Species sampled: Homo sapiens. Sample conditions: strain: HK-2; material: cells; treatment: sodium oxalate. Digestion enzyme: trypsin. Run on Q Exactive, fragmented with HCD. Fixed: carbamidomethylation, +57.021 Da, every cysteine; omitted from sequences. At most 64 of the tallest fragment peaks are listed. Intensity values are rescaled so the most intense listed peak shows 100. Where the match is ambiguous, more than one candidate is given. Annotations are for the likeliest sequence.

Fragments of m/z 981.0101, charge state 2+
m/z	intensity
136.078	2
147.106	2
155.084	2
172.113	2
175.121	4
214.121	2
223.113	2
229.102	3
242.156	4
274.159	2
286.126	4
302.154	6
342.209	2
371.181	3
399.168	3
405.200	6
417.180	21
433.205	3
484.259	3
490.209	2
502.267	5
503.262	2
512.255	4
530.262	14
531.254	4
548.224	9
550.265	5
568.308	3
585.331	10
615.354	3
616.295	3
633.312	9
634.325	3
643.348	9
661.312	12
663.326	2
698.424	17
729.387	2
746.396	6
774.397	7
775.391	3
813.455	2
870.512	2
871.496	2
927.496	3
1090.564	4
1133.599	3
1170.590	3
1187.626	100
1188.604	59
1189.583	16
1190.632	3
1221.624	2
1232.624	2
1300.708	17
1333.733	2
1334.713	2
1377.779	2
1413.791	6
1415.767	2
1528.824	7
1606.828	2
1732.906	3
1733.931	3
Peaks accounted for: 1187.626 -> y(10), 417.180 -> int(PGFD), 698.424 -> y(6), 1300.708 -> y(11), 661.312 -> b(6), 585.331 -> y(5), 548.224 -> b(5), 643.348 -> int(PGFDII), 633.312 -> a(6), 1528.824 -> y(13), 774.397 -> b(7), 302.154 -> int(PGF), 1413.791 -> y(12), 746.396 -> a(7), 175.121 -> y(1), 286.126 -> b(3), 1090.564 -> y(9), 927.496 -> y(8), 1732.906 -> y(15), 1170.590 -> y(10)-NH3, 229.102 -> b(2), 568.308 -> y(5)-NH3, 155.084 -> int(PG), 136.078 -> imm(Y), 813.455 -> y(7), 342.209 -> int(DII)
Proposed sequence: MPGFDIIPYNDLPALER [99%]
PTMs: none
Formula: C90H137N21O26S
Mass error: +14.9 ppm
Matched intensity: 60%
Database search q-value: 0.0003
Source protein: Ornithine aminotransferase, mitochondrial (OAT, P04181)
Protein positions: 201-217
Taxon: Homo sapiens
Precursor neutral mass: 1960.006 Da
Order taken from the database: M1-P2, P13-E16